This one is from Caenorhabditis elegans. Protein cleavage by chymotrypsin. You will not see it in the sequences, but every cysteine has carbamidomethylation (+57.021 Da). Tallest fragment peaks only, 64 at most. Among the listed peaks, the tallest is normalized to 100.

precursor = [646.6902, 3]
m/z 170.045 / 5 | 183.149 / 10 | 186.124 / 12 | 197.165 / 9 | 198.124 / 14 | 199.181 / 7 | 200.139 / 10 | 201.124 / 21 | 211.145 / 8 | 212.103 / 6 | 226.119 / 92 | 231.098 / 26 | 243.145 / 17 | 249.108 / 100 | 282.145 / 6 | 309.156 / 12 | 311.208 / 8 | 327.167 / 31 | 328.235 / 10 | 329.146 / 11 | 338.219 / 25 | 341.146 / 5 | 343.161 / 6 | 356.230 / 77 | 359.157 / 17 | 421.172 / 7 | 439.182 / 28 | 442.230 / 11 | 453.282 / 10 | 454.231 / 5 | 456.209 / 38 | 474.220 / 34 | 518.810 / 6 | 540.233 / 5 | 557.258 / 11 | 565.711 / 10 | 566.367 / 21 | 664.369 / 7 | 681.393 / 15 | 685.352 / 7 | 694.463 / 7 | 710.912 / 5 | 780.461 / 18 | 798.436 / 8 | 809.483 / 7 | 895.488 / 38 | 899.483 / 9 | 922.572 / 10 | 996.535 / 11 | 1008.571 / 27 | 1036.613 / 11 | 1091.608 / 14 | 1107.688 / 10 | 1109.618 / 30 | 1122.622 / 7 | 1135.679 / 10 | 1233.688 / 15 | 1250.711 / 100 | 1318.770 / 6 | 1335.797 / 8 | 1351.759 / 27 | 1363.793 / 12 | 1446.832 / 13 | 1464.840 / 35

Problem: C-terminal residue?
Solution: Residue: glutamate (E).

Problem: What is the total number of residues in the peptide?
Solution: It contains 17 residues.

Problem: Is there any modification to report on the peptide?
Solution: No, nothing to report.

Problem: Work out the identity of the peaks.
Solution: 183.149 = internal-IP-CO; 211.145 = internal-IP; 226.119 = b2-NH3; 231.098 = y2-H2O; 243.145 = b2; 249.108 = y2; 309.156 = internal-TPQ-H2O; 327.167 = internal-TPQ; 328.235 = a3; 329.146 = internal-NVD; 338.219 = b3-H2O; 343.161 = internal-DLN; 356.230 = b3; 359.157 = y3-H2O; 442.230 = internal-DLNV; 453.282 = b4; 456.209 = y4-H2O; 474.220 = y4; 518.810 = b9²⁺; 557.258 = y5-H2O; 566.367 = b5; 681.393 = internal-PIKDLN; 694.463 = b6; 809.483 = b7; 922.572 = b8; 1036.613 = b9; 1107.688 = a10; 1135.679 = b10; 1233.688 = b11-NH3; 1250.711 = b11; 1335.797 = a12; 1363.793 = b12; 1446.832 = b13-H2O; 1464.840 = b13

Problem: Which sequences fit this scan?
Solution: KNIPIKDLNVDITPQTE
Conf.: 99%

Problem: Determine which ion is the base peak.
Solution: m/z 1250.711 is due to b11, that is, the first 11 residues (KNIPIKDLNVD), charge 1+.